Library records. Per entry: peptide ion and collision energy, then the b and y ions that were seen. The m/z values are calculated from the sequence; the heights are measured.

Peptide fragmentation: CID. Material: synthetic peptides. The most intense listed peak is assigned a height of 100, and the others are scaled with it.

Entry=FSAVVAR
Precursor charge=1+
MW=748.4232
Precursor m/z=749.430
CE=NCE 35
235.11=7 (b2)
246.16=13 (y2)
306.14=56 (b3)
345.22=13 (y3)
405.21=100 (b4)
444.29=12 (y4)
504.28=56 (b5)
515.33=32 (y5)
575.32=24 (b6)
602.36=15 (y6)

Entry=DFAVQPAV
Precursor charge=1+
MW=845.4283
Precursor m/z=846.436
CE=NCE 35
263.10=19 (b2)
286.18=12 (y3)
334.14=68 (b3)
414.23=31 (y4)
433.21=80 (b4)
513.30=6 (y5)
561.27=100 (b5)
584.34=4 (y6)
658.32=7 (b6)
729.36=32 (b7)

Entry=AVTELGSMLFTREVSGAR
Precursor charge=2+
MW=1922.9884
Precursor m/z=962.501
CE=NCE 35
303.18=4 (y3)
390.21=6 (y4)
401.20=6 (b4)
489.28=32 (y5)
511.77=4 (y9^2)
514.29=4 (b5)
568.31=4 (y10^2)
571.31=2 (b6)
618.32=16 (y6)
633.83=3 (y11^2)
653.84=1 (b12^2)
658.34=4 (b7)
677.35=6 (y12^2)
705.86=10 (y13^2)
718.37=2 (b13^2)
762.40=100 (y14^2)
767.90=2 (b14^2)
774.42=3 (y7)
789.38=2 (b8)
811.42=3 (b15^2)
826.92=5 (y15^2)
875.47=4 (y8)
877.45=16 (y16^2)
902.47=3 (b9)
926.98=1 (y17^2)
1022.54=4 (y9)
1049.53=2 (b10)
1135.62=3 (y10)
1150.58=2 (b11)
1266.66=1 (y11)
1306.68=10 (b12)
1353.69=2 (y12)
1410.72=3 (y13)
1435.72=31 (b13)
1534.79=12 (b14)
1621.83=8 (b15)
1678.85=3 (b16)
1749.88=19 (b17)

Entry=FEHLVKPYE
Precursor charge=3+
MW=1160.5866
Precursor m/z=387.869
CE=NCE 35
148.06=16 (y1)
207.59=2 (b3^2)
264.13=2 (b4^2)
277.12=2 (b2)
311.12=1 (y2)
313.67=4 (b5^2)
318.17=1 (y5^2)
374.72=11 (y6^2)
408.18=4 (y3)
414.18=18 (b3)
443.25=10 (y7^2)
507.77=100 (y8^2)
527.26=6 (b4)
536.27=17 (y4)
626.33=11 (b5)
635.34=8 (y5)
748.42=3 (y6)
754.42=2 (b6)